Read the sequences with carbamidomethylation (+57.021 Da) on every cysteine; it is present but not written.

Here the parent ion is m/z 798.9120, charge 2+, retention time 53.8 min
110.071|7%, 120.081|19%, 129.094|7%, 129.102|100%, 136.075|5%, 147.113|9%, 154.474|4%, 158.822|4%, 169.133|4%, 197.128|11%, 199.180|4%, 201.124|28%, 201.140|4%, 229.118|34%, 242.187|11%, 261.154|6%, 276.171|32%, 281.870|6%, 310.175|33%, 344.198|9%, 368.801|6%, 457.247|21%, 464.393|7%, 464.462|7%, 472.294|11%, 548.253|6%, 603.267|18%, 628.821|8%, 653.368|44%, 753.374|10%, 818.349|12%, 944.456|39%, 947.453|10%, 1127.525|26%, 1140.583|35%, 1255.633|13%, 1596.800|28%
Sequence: DLIKTEEDPVFKY (prob. 99%)
Chemical formula: C74H113N15O24; Monoisotopic mass: 1595.8083 Da; Explained intensity: 59%; Cleavages seen: 6 of 12
Peaks accounted for:
110.071|7% unassigned, 120.081|19% immonium F, 129.094|7% unassigned, 129.102|100% unassigned, 136.075|5% immonium Y, 147.113|9% unassigned, 154.474|4% unassigned, 158.822|4% unassigned, 169.133|4% internal PV-CO, 197.128|11% internal PV, 199.180|4% unassigned, 201.124|28% a2, 201.140|4% unassigned, 229.118|34% b2, 242.187|11% internal IK, 261.154|6% unassigned, 276.171|32% internal FK, 281.870|6% unassigned, 310.175|33% y2, 344.198|9% internal PVF, 368.801|6% unassigned, 457.247|21% y3, 464.393|7% unassigned, 464.462|7% unassigned, 472.294|11% internal PVFK, 548.253|6% unassigned, 603.267|18% unassigned, 628.821|8% unassigned, 653.368|44% y5, 753.374|10% unassigned, 818.349|12% unassigned, 944.456|39% b8, 947.453|10% unassigned, 1127.525|26% y9, 1140.583|35% b10, 1255.633|13% y10, 1596.800|28% unassigned

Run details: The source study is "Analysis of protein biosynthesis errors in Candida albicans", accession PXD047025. The sample is from Candida albicans. Sample details: strain: T0; genotype: wild type; material: cells; medium: YPD; time: exponential phase (OD 1.0-1.5). Protein cleavage by trypsin. Acquired on Q Exactive.